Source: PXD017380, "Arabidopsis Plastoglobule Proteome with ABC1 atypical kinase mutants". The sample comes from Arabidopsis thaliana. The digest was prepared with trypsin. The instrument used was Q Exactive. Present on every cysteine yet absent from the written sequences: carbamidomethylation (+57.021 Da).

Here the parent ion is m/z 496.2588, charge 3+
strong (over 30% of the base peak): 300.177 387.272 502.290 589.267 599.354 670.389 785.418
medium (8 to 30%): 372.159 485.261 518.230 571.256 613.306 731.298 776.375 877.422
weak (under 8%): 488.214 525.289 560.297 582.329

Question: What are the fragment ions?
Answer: y5+ (599.354); y7+ (785.418); y5++ (300.177); y6+ (670.389); b5+ (589.267); y3+ (387.272); b5-H2O+ (571.256); b4+ (518.230); b3-H2O+ (372.159); y5-NH3+ (582.329)

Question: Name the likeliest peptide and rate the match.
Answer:
1. EM[+15.9949]IQAIDAPDIVR (confidence 99%)

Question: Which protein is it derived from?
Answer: Probable plastid-lipid-associated protein 8, chloroplastic (PAP8, Q941D3), residues 146 to 158; number of other genes with the same peptide: 2.

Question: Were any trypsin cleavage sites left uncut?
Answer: None.

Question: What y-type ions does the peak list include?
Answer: y3, y5, y6 and y7.

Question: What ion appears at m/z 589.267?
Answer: At m/z 589.267 the ion is b5+, which denotes the first 5 residues (EMIQA), charge 1+.